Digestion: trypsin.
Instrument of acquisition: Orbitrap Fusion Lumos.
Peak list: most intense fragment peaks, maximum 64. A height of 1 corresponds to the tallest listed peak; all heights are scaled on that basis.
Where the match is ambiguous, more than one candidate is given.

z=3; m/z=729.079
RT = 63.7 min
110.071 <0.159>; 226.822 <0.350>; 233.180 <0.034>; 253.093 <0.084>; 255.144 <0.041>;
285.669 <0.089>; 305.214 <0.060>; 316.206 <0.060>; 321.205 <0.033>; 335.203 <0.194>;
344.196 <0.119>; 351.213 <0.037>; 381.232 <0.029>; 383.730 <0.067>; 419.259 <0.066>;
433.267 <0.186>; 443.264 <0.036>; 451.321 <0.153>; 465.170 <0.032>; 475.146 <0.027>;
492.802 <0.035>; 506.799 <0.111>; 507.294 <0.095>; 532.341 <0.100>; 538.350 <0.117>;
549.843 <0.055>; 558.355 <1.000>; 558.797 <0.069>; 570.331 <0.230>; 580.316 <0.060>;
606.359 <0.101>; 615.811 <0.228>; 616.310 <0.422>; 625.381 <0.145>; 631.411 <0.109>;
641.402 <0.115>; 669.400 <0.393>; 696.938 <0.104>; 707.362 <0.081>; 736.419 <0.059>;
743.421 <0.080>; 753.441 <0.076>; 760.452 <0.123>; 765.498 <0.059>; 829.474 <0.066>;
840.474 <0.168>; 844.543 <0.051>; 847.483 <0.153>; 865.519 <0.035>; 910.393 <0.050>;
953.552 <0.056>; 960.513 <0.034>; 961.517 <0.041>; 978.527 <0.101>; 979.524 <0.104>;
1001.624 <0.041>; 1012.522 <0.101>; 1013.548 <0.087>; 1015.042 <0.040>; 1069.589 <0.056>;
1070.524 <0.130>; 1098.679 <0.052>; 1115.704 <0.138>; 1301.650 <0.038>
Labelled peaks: y7 at 765.498; y10 +PPR at 1115.704; y10(2+) at 558.355; b2 +(+304.21)-MA at 507.294; b3 +V at 606.359; b4 +H at 743.421; b5 +P at 840.474; b7 +DD at 1070.524; y2-NH3 at 255.144; y9-NH3 at 1001.624; y10-NH3 at 1098.679; y10-NH3(2+) at 549.843; internal-PPR at 351.213; internal-HPDD at 465.170; immonium H at 110.071; cleaved tag at 305.214
Sequence: (+304.21)-MAVHPDDPPRPILGLPR
ID confidence: fairly confident, 90%
Other candidates: none close
Elemental formula: C92[13C]7H162N26[15N]2O25S
Matched intensity: 31%
Bond coverage: 6 of 16
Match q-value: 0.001
Observed mass: 2184.215 Da
Order not shown by the fragments: M1-A2, P8-R10, P11-R17
Likely interfering peptide: (+304.21)-NLVESMHDISQSSK(+304.21)/3 at m/z 728.39, with y1 at 451.321; b2 at 532.341; y2 at 538.350; y3 at 625.381; b3 at 631.411; y4 at 753.441; b4 at 760.452; b5 at 847.483; y6 at 953.552; b6 at 978.527